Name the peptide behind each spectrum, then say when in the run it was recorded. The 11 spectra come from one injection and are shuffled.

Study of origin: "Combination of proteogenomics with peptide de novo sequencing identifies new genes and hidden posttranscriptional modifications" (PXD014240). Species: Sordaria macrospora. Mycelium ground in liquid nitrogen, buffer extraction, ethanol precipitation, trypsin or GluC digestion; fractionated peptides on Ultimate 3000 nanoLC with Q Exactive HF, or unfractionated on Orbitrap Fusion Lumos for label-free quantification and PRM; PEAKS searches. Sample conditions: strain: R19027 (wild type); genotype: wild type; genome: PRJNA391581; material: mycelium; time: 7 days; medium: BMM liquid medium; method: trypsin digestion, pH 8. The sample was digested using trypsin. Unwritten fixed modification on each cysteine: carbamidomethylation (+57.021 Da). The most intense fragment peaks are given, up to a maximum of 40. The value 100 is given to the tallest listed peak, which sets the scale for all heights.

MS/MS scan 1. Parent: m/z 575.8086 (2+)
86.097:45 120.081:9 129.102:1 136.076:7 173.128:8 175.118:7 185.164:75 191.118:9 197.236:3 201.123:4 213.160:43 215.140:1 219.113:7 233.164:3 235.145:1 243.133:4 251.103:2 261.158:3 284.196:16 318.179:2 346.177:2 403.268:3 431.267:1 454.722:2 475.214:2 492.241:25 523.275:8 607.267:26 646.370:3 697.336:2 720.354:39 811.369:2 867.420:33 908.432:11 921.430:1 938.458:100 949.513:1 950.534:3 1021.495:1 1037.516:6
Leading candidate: LVAFLDSTER
Conf.: 0.99
Annotation: 175.12 y1 +R, 492.24 y4 +STE, 607.27 y5 +D, 720.35 y6 +L, 867.42 y7 +F, 938.46 y8 +A, 1037.52 y9 +V, 213.16 b2 +LV, 284.20 b3 +A, 431.27 b4 +F, 475.21 y4-NH3, 921.43 y8-NH3, 185.16 a2, 403.27 a4, 191.12 internal AF-CO, 219.11 internal AF, 233.16 internal FL-CO, 261.16 internal FL, 318.18 internal VAF, 86.10 Imm-L/I, 120.08 Imm-F
Elution time: 49.3 minutes

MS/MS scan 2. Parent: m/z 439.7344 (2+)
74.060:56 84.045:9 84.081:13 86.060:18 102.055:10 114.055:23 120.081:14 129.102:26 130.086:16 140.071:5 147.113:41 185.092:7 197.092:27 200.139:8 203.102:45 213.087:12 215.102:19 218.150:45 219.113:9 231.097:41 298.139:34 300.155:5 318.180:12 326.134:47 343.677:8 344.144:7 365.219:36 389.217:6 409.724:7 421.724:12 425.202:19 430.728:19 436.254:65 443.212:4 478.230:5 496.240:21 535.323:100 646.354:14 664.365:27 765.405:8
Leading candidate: [Acetyl]-ATEVAFAK
Conf.: 0.99
Annotation: 147.11 y1 +K, 218.15 y2 +A, 365.22 y3 +F, 436.25 y4 +A, 535.32 y5 +V, 664.37 y6 +E, 765.41 y7 +T, 114.06 b1 +[Acetyl]-A, 215.10 b2 +T, 344.14 b3 +E, 443.21 b4 +V, 129.10 y1-H2O, 130.09 y1-NH3, 200.14 y2-H2O, 646.35 y6-H2O, 197.09 b2-H2O, 326.13 b3-H2O, 425.20 b4-H2O, 496.24 b5-H2O, 86.06 a1, 430.73 p-H2O²⁺, 203.10 internal TE-CO, 213.09 internal TE-H2O, 219.11 internal AF, 231.10 internal TE, 300.16 internal EVA, 318.18 internal VAF, 389.22 internal VAFA, 74.06 Imm-T, 84.05 Imm-E-H2O, 84.08 Imm-K-NH3, 102.06 Imm-E, 120.08 Imm-F
Elution time: 45.8 minutes

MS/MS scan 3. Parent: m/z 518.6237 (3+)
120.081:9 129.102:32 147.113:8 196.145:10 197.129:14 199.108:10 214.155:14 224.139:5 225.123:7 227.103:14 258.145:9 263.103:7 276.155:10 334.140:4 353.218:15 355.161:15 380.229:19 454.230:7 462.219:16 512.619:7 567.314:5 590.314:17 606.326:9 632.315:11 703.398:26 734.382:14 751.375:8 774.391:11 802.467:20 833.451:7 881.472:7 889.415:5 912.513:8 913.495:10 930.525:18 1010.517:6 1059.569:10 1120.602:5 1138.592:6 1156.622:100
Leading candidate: QLGVPEQVLKGEEK
Conf.: 0.99
Annotation: 147.11 y1 +K, 276.16 y2 +E, 462.22 y4 +GE, 590.31 y5 +K, 703.40 y6 +L, 802.47 y7 +V, 930.53 y8 +Q, 1059.57 y9 +E, 1156.62 y10 +P, 129.10 y1-H2O, 258.15 y2-H2O, 912.51 y8-H2O, 913.50 y8-NH3, 224.14 b2-H2O, 225.12 b2-NH3, 380.23 b4-H2O, 606.33 b6-H2O, 734.38 b7-H2O, 833.45 b8-H2O, 214.16 a2, 512.62 p-H2O³⁺, 197.13 internal VP, 199.11 internal PE-CO, 227.10 internal PE, 355.16 internal PEQ, 454.23 internal VPEQ, 567.31 internal PEQVL
Likely interfering peptide: FDAAWEAAR/2 at m/z 518.75, with 263.10 b2, 334.14 b3, 632.32 y5, 774.39 y7, 889.42 y8
Elution time: 37.2 minutes

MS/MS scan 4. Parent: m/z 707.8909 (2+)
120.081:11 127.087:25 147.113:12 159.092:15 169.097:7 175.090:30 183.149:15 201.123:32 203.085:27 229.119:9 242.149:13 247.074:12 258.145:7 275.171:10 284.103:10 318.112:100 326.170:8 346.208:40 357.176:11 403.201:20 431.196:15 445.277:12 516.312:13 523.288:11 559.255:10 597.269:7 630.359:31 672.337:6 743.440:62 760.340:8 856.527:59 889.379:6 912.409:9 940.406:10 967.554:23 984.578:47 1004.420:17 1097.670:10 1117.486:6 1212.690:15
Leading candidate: AMDIQILNAVAQK
Conf.: 0.99
Annotation: 147.11 y1 +K, 275.17 y2 +Q, 346.21 y3 +A, 445.28 y4 +V, 516.31 y5 +A, 630.36 y6 +N, 743.44 y7 +L, 856.53 y8 +I, 984.58 y9 +Q, 1097.67 y10 +I, 1212.69 y11 +D, 203.09 b2 +AM, 318.11 b3 +D, 431.20 b4 +I, 559.26 b5 +Q, 672.34 b6 +I, 258.15 y2-NH3, 967.55 y9-NH3, 175.09 a2, 403.20 a4, 201.12 internal DI-CO, 229.12 internal DI, 242.15 internal IQ, 247.07 internal MD, 357.18 internal DIQ
Elution time: 66.2 minutes

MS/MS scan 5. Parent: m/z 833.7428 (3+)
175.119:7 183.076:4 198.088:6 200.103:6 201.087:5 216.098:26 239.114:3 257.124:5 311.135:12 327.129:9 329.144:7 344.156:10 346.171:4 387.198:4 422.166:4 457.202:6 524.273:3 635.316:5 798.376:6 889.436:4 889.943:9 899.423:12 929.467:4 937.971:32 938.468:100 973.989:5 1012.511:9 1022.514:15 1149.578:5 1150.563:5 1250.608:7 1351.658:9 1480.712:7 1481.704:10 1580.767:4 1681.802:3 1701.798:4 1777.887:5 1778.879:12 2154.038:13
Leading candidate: [Acetyl]-ASQQPAPPTVETTHLTYTFPDR
Conf.: 0.99
Annotation: 175.12 y1 +R, 387.20 y3 +PD, 635.32 y5 +TF, 798.38 y6 +Y, 899.42 y7 +T, 1012.51 y8 +L, 1149.58 y9 +H, 1250.61 y10 +T, 1351.66 y11 +T, 1480.71 y12 +E, 1777.89 y15 +PTV, 889.44 y15²⁺, 937.97 y16²⁺ +P, 201.09 b2 +[Acetyl]-AS, 329.14 b3 +Q, 457.20 b4 +Q, 929.47 y16-NH3²⁺, 2154.04 y19-NH3, 183.08 b2-H2O, 311.14 b3-H2O, 198.09 internal SQ-H2O, 216.10 internal SQ, 239.11 internal TH, 257.12 internal QQ, 344.16 internal SQQ, 524.27 internal PPTVE, 1481.70 y12+i
Elution time: 65.7 minutes

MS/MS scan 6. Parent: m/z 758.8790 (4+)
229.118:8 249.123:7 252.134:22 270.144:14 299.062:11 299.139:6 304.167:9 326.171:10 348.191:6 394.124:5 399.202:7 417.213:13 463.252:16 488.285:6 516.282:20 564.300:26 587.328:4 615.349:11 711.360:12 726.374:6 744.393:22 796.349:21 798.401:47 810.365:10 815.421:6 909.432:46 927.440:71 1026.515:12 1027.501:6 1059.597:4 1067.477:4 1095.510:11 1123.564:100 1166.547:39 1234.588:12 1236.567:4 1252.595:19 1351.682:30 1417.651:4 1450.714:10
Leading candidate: VGFVDYDIWAPATFVVEPVESFTSQTK
Conf.: 0.99
Annotation: 463.25 y4, 564.30 y5 +T, 711.36 y6 +F, 798.40 y7 +S, 927.44 y8 +E, 1026.52 y9 +V, 1123.56 y10 +P, 1252.60 y11 +E, 1351.68 y12 +V, 1450.71 y13 +V, 304.17 b3 +VGF, 796.35 b7, 909.43 b8 +I, 1095.51 b9 +W, 1166.55 b10 +A, 1234.59 y11-H2O, 1417.65 b13-H2O, 229.12 internal DI, 249.12 internal TF, 252.13 internal PAT-H2O, 270.14 internal PAT, 326.17 internal VEP, 348.19 internal TFV, 394.12 internal DYD, 417.21 internal PATF, 516.28 internal PATFV, 615.35 internal PATFVV
Elution time: 117.0 minutes

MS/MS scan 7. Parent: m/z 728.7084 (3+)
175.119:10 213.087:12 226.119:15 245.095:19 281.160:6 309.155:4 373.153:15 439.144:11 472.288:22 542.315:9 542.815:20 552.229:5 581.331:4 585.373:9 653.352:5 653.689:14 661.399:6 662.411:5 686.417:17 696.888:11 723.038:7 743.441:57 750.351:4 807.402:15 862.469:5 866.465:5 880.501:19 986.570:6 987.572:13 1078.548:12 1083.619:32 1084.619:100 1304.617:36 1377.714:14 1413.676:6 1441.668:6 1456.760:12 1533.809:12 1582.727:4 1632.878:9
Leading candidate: [Gln->pyro-Glu]-QDPDLVRPPSTDHGTLPSLR
Conf.: 0.99
Annotation: 175.12 y1 +R, 472.29 y4 +PSL, 585.37 y5 +L, 686.42 y6 +T, 743.44 y7 +G, 880.50 y8 +H, 1377.71 y13, 1533.81 y14 +R, 1632.88 y15 +V, 653.35 y18³⁺ +PDL, 439.14 b4, 552.23 b5 +L, 807.40 b7 +VR, 1304.62 b12, 1441.67 b13 +H, 1582.73 b15-NH3, 1413.68 a13, 723.04 p-NH3³⁺, 213.09 internal DP
Likely interfering peptide: AGPM[Oxidation]PPVEPLIYR/2 at m/z 728.39, with 226.12 b3, 373.15 b4, 661.40 y5, 986.57 y8, 1083.62 y9
Elution time: 56.3 minutes

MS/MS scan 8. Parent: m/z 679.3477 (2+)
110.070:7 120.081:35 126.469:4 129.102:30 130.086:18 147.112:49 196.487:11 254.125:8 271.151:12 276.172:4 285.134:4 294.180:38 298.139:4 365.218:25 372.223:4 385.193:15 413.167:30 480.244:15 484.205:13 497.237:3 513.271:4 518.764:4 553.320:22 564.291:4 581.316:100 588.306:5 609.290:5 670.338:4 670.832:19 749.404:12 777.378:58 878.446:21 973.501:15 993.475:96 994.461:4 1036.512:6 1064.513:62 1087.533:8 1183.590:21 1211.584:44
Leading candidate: NRNPVPAEDAFK
Conf.: 0.99
Annotation: 147.11 y1 +K, 294.18 y2 +F, 365.22 y3 +A, 480.24 y4 +D, 609.29 y5 +E, 777.38 y7 +PA, 973.50 y9 +PV, 1087.53 y10 +N, 271.15 b2 +NR, 385.19 b3 +N, 581.32 b5 +PV, 749.40 b7 +PA, 878.45 b8 +E, 993.48 b9 +D, 497.24 b9²⁺, 1064.51 b10 +A, 1211.58 b11 +F, 129.10 y1-H2O, 130.09 y1-NH3, 276.17 y2-H2O, 254.13 b2-NH3, 564.29 b5-NH3, 553.32 a5, 1036.51 a10, 1183.59 a11, 670.34 p-H2O²⁺, 670.83 p-NH3²⁺, 298.14 internal PAE, 413.17 internal PAED, 484.21 internal PAEDA, 120.08 Imm-F
Elution time: 20.7 minutes

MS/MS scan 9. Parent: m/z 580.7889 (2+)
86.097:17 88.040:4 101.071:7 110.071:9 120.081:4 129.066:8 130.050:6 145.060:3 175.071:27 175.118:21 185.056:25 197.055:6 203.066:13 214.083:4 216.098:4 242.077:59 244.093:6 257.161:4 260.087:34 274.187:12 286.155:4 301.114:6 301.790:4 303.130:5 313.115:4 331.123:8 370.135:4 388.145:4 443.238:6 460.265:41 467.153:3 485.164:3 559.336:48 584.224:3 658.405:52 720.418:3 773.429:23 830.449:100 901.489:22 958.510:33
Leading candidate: DSGAGDVVWVR
Conf.: 0.99
Annotation: 175.12 y1 +R, 274.19 y2 +V, 460.27 y3 +W, 559.34 y4 +V, 658.41 y5 +V, 773.43 y6 +D, 830.45 y7 +G, 901.49 y8 +A, 958.51 y9 +G, 203.07 b2 +DS, 260.09 b3 +G, 331.12 b4 +A, 388.15 b5 +G, 257.16 y2-NH3, 443.24 y3-NH3, 185.06 b2-H2O, 242.08 b3-H2O, 313.12 b4-H2O, 370.14 b5-H2O, 485.16 b6-H2O, 584.22 b7-H2O, 88.04 a1, 175.07 a2, 303.13 a4, 101.07 internal GA-CO, 129.07 internal GA, 145.06 internal SG, 216.10 internal SGA, 244.09 internal AGD, 286.16 internal VW, 301.11 internal GAGD
Elution time: 46.3 minutes

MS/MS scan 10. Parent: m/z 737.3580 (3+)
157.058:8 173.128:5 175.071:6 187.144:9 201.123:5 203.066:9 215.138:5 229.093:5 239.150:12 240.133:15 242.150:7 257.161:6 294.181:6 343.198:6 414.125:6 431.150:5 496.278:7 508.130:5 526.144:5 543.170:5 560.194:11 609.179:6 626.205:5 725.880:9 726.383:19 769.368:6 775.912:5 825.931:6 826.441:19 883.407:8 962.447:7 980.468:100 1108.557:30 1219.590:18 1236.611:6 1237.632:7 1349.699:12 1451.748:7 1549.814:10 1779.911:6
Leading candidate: SDNNETVTIQKPNGSETTFK
Conf.: 0.99
Annotation: 294.18 y2 +FK, 496.28 y4 +TT, 769.37 y7 +GSE, 883.41 y8 +N, 980.47 y9 +P, 1108.56 y10 +K, 1236.61 y11 +Q, 1349.70 y12 +I, 725.88 y13²⁺ +T, 1549.81 y14 +V, 825.93 y15²⁺ +T, 1779.91 y16 +E, 203.07 b2 +SD, 431.15 b4 +NN, 560.19 b5 +E, 240.13 y4-NH3²⁺, 962.45 y9-H2O, 1219.59 y11-NH3, 414.13 b4-NH3, 543.17 b5-NH3, 175.07 a2, 173.13 internal TV-CO, 187.14 internal TI-CO, 201.12 internal TV, 215.14 internal TI, 229.09 internal NN, 242.15 internal IQ, 257.16 internal QK, 343.20 internal TIQ
Elution time: 29.5 minutes

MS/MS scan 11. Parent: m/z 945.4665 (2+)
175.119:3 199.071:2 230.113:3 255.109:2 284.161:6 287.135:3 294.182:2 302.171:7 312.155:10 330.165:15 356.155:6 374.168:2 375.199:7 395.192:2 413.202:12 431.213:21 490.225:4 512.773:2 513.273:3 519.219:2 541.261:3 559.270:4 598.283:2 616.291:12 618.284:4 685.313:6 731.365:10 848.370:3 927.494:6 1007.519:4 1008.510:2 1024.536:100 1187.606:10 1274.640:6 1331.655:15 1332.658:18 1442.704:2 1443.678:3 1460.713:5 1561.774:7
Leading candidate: [Acetyl]-SSITQGSYPPVLQDAER
Conf.: 0.99
Annotation: 175.12 y1 +R, 375.20 y3 +AE, 490.23 y4 +D, 618.28 y5 +Q, 731.37 y6 +L, 927.49 y8 +PV, 1024.54 y9 +P, 512.77 y9²⁺, 1187.61 y10 +Y, 1274.64 y11 +S, 1331.66 y12 +G, 330.17 b3 +[Acetyl]-SSI, 431.21 b4 +T, 559.27 b5 +Q, 616.29 b6 +G, 287.14 y2-NH3, 1007.52 y9-NH3, 1442.70 y13-NH3, 199.07 b2-H2O, 312.16 b3-H2O, 413.20 b4-H2O, 541.26 b5-H2O, 598.28 b6-H2O, 685.31 b7-H2O, 848.37 b8-H2O, 302.17 a3, 230.11 internal TQ, 294.18 internal PPV, 374.17 internal TQGS, 1332.66 y12+i
Elution time: 70.9 minutes